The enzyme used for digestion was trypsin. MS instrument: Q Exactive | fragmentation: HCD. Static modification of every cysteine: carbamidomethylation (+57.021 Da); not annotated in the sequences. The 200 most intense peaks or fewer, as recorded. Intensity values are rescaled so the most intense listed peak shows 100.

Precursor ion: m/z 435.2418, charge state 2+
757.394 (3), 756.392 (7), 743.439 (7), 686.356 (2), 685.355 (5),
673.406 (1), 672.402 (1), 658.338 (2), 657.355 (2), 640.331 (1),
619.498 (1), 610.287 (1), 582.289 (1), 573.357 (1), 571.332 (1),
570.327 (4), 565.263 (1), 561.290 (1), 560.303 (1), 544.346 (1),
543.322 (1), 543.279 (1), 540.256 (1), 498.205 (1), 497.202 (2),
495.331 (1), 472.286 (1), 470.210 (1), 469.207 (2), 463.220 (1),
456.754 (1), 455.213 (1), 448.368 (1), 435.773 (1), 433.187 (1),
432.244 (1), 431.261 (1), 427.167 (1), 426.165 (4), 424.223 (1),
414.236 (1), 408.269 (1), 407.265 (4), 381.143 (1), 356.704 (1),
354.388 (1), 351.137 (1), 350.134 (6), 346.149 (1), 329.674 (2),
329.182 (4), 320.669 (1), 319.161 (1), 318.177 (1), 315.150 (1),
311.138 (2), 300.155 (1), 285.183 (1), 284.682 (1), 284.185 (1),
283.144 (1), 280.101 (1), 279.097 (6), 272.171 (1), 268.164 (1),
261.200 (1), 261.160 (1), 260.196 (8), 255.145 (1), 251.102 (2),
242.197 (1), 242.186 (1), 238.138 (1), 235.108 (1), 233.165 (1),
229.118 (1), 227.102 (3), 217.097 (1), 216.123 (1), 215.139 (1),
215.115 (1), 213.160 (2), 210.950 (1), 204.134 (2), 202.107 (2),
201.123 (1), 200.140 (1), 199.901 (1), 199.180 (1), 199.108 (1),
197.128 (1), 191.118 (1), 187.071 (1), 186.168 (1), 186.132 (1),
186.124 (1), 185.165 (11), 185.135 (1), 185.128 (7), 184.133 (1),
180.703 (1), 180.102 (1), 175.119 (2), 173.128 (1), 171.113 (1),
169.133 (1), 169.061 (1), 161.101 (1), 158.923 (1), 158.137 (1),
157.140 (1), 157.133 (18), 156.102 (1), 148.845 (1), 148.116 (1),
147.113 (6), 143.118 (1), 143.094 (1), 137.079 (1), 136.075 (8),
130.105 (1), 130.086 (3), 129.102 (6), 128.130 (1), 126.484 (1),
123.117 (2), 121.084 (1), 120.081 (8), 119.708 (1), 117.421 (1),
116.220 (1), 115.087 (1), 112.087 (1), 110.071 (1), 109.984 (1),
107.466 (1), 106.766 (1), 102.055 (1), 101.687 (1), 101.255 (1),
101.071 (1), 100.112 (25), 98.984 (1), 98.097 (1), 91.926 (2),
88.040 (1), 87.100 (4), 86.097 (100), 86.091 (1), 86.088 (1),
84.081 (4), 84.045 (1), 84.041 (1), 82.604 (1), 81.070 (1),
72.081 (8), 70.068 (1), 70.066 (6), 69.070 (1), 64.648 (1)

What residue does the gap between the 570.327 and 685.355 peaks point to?
A difference of 115.028 is observed; it matches aspartate (D), residue mass 115.027.

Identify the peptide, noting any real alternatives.
LADYFLK, 99%

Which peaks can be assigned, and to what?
{"84.08": "imm(K-NH3)", "86.10": "imm(L/I)", "87.10": "imm(L/I) iso1", "88.04": "imm(D)", "120.08": "imm(F)", "121.08": "imm(F) iso1", "129.10": "y(1)-H2O", "130.09": "y(1)-NH3", "130.11": "y(1)-H2O iso1", "136.08": "imm(Y)", "137.08": "imm(Y) iso1", "147.11": "y(1)", "148.12": "y(1) iso1", "157.13": "a(2)", "158.14": "a(2) iso1", "185.13": "b(2)", "187.07": "internal AD", "233.17": "internal FL-CO", "242.19": "y(2)-H2O", "251.10": "internal DY-CO", "260.20": "y(2)", "261.16": "internal FL", "261.20": "y(2) iso1", "279.10": "internal DY", "280.10": "internal DY iso1", "283.14": "internal YF-CO", "300.16": "b(3)", "311.14": "internal YF", "350.13": "internal ADY", "351.14": "internal ADY iso1", "407.27": "y(3)", "408.27": "y(3) iso1", "424.22": "internal YFL", "426.17": "internal DYF", "427.17": "internal DYF iso1", "463.22": "b(4)", "497.20": "internal ADYF", "498.21": "internal ADYF iso1", "570.33": "y(4)", "571.33": "y(4) iso1", "582.29": "a(5)", "610.29": "b(5)", "685.36": "y(5)", "686.36": "y(5) iso1", "756.39": "y(6)", "757.39": "y(6) iso1"}

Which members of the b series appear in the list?
b2, b3, b4 and b5.